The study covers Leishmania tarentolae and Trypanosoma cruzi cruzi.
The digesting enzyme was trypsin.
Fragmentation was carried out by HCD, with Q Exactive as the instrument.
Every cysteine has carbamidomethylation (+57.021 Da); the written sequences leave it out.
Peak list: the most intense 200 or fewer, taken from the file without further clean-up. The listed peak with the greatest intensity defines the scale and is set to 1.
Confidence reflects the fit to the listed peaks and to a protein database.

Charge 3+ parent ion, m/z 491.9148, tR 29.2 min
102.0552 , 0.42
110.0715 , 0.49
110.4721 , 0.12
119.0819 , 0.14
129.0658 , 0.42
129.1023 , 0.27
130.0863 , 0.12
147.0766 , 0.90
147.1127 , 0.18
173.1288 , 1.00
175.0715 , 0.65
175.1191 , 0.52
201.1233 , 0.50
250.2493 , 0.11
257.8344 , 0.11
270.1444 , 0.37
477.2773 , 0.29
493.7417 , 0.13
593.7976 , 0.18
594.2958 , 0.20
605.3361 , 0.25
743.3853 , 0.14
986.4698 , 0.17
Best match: SSLSLEDHQSSKR [0.99]
Formula: C59H100N20O24
Theoretical neutral mass: 1472.7219 Da
Precursor error: +0.4 ppm
Matched intensity: 79%
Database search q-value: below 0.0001
Taxon: Leishmania tarentolae
Stretches of unproven order: S4-L5, E6-H8, S10-K12
Ion assignments: 175.1191 = y1 | 477.2773 = y4 | 605.3361 = y5 | 986.4698 = y8 | 493.7417 = y8^2+ | 593.7976 = y10^2+ | 175.0715 = b2 | 270.1444 = b3-H2O | 147.0766 = a2 | 173.1288 = SL-CO internal | 201.1233 = SL internal | 102.0552 = imm(E) | 110.0715 = imm(H) | 594.2958 = y10^2+ isotope